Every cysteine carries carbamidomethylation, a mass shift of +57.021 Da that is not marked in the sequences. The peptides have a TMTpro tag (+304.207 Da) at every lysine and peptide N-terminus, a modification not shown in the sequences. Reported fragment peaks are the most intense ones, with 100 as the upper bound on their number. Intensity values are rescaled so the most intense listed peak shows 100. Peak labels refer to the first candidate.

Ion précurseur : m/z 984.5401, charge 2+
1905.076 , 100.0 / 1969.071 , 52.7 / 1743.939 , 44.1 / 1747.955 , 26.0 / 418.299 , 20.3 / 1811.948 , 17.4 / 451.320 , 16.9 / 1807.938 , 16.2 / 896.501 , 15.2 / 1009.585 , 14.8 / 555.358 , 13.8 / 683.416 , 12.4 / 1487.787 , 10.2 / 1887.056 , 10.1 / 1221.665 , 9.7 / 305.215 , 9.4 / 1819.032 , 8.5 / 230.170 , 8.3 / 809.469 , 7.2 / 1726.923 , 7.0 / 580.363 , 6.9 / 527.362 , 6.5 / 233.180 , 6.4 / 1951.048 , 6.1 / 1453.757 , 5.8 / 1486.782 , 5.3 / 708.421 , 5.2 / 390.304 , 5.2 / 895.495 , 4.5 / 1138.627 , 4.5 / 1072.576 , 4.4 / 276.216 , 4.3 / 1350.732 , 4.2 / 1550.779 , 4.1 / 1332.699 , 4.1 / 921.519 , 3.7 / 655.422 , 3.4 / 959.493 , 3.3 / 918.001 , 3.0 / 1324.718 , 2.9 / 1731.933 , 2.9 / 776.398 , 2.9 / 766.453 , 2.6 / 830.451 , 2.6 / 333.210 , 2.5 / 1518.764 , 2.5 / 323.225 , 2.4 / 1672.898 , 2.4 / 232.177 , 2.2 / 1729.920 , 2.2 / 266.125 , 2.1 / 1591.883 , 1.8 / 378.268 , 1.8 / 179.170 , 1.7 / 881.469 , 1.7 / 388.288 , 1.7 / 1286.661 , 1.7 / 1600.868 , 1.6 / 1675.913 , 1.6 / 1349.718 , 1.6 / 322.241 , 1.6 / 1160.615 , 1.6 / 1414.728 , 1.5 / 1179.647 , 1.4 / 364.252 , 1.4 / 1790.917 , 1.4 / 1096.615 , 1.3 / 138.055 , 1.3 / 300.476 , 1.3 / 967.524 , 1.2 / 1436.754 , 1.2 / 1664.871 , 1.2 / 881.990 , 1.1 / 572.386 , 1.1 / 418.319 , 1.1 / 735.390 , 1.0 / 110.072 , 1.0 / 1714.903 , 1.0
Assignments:
| m/z | ion |
|---|---|
| 418.299 | b1 |
| 451.320 | y1 |
| 896.501 | y5 |
| 1009.585 | y6 |
| 555.358 | b2 |
| 683.416 | b3 |
| 1221.665 | y8-CH4SO |
| 305.215 | whole tag |
| 809.469 | y4 |
| 580.363 | y2 |
| 527.362 | a2 |
| 1453.757 | b10-CH4SO |
| 1486.782 | y10-CH4SO |
| 708.421 | y3 |
| 390.304 | a1 |
| 895.495 | b5-CH4SO |
| 1138.627 | y7 |
| 1072.576 | b6 |
| 1550.779 | y10 |
| 655.422 | a3 |
| 959.493 | b5 |
| 1324.718 | b9-CH4SO |
| 766.453 | b4-CH4SO |
| 830.451 | b4 |
| 1349.718 | y9-CH4SO |
| 110.072 | H immonium |
Rank 1: LHQM[Oxidation]ELSTQEK
Certainty: very high
Monoisotopic mass: 1967.0643 Da | Mass error: +0.7 ppm | Explained intensity: 33% | Cleavages seen: 10 of 10 | Source protein: Plectin isoform X1 (LOC103048428, A0A9F3QTW4) | Species: Python bivittatus | Neutral mass: 1967.066 Da | Order not fixed by the main ion series: none

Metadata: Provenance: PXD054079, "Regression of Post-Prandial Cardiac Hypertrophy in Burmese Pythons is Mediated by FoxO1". Sampled organism(s): Python bivittatus. The sample: material: heart ventricle tissue; mixed: pooled feeding timepoints (TMT multiplex). Digestion enzyme: trypsin. Data were collected on Q Exactive HF-X. Charge deconvolution was applied to those fragments whose charge was readable.